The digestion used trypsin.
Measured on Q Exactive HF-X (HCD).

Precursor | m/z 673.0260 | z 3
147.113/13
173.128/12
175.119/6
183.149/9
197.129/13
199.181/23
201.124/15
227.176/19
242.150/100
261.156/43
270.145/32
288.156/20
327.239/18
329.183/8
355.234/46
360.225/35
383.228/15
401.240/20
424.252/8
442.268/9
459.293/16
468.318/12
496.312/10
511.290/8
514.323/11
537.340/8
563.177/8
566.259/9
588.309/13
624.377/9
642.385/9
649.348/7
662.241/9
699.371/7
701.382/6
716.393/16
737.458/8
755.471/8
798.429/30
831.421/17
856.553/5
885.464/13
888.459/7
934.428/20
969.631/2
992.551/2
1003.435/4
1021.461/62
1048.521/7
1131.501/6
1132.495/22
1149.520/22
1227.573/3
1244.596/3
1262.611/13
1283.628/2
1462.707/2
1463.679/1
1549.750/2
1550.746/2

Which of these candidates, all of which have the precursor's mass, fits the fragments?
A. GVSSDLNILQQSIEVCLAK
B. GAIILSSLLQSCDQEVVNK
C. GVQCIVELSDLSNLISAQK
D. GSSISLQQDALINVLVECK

Pick B, GAIILSSLLQSCDQEVVNK. In terms of matched b and y ions, the counts are 1 for A, 17 for B, 3 for C and 1 for D.

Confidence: 0.99
Interpreted peaks: 147.11: y1 +K | 261.16: y2 +N | 360.23: y3 +V | 459.29: y4 +V | 716.39: y6 +QE | 831.42: y7 +D | 934.43: y8 +C | 1021.46: y9 +S | 1149.52: y10 +Q | 1262.61: y11 +L | 1549.75: y14 +SSL | 888.46: y16(2+) +IL | 242.15: b3 +GAI | 355.23: b4 +I | 468.32: b5 +L | 642.39: b7 +SS | 755.47: b8 +L | 442.27: y4-17 | 699.37: y6-17 | 1131.50: y10-18 | 1132.50: y10-17 | 566.26: y10-18(2+) | 1244.60: y11-18 | 537.34: b6-18 | 624.38: b7-18 | 737.46: b8-18 | 327.24: a4 | 173.13: internal LS-28 | 199.18: internal II-28 | 201.12: internal LS | 227.18: internal II | 270.15: internal LSS-18 | 288.16: internal LSS | 329.18: internal LQS | 401.24: internal ILSS | 1550.75: y14 isotope
Probably co-isolated: TEFNLMYAYSPLNAMPR (3+), giving 175.12: y1 | 701.38: y6 | 798.43: y7 | 885.46: y8 | 1048.52: y9